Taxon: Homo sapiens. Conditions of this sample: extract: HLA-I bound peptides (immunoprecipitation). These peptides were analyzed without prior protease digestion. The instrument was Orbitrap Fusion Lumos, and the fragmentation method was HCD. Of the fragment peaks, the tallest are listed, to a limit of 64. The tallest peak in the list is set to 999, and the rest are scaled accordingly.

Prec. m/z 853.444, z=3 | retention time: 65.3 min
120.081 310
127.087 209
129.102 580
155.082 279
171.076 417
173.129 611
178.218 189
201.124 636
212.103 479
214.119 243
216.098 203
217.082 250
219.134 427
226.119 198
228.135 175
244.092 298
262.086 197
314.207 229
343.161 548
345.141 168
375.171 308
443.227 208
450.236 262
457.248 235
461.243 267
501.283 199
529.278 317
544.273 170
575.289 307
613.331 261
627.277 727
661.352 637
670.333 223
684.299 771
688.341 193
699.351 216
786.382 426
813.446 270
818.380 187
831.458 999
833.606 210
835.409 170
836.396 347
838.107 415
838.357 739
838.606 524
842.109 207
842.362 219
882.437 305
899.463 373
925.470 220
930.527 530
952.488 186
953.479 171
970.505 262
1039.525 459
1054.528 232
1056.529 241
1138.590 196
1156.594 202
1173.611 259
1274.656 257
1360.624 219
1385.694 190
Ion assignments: a(2) (173.13), b(2) (201.12), NP internal (212.10), TN internal (216.10), DT internal (217.08), y(2) (219.13), NI internal (228.14), NE internal (244.09), M[+15.9949]N internal (262.09), b(3) (314.21), NEV internal (343.16), TNE internal (345.14), LM[+15.9949]N internal (375.17), VQTN internal (443.23), y(9)-17^2 (457.25), b(4) (461.24), b(5) (575.29), y(6) (661.35), b(7) (786.38), y(8)-18 (813.45), y(8) (831.46), b(8)-17 (882.44), b(8) (899.46), y(9) (930.53), b(9)-18 (952.49), b(9)-17 (953.48), b(9) (970.51), b(10)-18 (1039.53), b(11)-18 (1138.59), b(11) (1156.59), y(11) (1173.61), y(12) (1274.66)
Ranked matches:
  TVLM[+15.9949]NPNIASVQTNEVGLKQADTV (prob. 0.99)
Formula: C108H184N30O39S | Backbone bonds with an ion: 14 of 23 | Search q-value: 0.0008 | Taxon: Homo sapiens | Observed mass: 2557.310 Da | Stretches of unproven order: T1-V2, P6-N7, S10-V11, N14-E15, G17-L18, K19-D22, T23-V24